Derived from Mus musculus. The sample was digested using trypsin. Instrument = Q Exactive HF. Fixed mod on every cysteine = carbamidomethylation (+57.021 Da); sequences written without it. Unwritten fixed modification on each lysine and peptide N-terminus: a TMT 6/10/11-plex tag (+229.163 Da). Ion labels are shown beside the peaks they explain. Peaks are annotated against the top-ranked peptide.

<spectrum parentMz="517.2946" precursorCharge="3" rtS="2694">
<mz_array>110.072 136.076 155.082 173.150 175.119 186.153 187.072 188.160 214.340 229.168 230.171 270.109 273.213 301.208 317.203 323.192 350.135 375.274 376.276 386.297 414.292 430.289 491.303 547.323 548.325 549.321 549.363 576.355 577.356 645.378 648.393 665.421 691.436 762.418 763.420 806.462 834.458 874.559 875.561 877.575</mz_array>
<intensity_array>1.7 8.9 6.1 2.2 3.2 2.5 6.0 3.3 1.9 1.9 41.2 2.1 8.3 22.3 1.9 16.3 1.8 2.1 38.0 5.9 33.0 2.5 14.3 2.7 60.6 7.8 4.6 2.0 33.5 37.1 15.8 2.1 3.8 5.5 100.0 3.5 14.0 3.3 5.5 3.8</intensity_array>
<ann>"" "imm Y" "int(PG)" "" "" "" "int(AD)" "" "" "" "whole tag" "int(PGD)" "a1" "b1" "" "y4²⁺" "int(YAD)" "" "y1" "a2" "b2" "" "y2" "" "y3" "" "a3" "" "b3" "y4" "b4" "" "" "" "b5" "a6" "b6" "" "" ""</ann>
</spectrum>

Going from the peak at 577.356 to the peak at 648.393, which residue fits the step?
A difference of 71.037 is observed; it matches alanine (A), residue mass 71.037.

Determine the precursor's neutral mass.
1548.862 Da, obtained as 3 × (m/z − 1.00728).

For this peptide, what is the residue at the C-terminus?
Residue: lysine (K).

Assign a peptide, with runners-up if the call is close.
ALYADAAPGDK (99%)